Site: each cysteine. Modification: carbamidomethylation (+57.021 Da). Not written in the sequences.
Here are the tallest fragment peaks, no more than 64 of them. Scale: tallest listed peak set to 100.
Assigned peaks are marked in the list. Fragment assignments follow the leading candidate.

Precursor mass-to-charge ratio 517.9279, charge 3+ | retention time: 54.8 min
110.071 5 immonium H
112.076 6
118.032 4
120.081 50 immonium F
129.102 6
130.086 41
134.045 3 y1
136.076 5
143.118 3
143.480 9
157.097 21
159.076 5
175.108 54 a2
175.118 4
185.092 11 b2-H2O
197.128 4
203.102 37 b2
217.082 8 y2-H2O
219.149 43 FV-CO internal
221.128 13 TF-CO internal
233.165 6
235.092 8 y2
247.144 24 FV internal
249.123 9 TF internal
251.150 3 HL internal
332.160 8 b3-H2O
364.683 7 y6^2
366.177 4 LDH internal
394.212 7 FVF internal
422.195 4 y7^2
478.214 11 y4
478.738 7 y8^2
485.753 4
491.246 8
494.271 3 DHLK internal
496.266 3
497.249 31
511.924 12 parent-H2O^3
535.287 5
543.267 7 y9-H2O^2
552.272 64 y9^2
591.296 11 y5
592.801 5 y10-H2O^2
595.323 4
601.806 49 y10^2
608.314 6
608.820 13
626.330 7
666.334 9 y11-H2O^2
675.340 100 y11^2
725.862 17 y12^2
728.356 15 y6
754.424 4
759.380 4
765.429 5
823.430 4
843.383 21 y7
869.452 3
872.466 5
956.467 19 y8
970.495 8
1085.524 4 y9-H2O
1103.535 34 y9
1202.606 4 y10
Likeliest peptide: TTFVFLDHLKDTD - 99%
PTMs: none
Formula: C71H106N16O23
Precursor neutral mass: 1550.762 Da
Specificity: one end was not made by the enzyme
Order not fixed by the main ion series: K10-D11

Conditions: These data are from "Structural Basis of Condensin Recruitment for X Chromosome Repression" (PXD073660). organism=Caenorhabditis elegans. Sample conditions: treatment: BS3 cross-linking; dose: 0.5 mM BS3; extract: in-gel trypsin digest of cross-linked bands. Enzyme: trypsin. The data come from Orbitrap Ascend.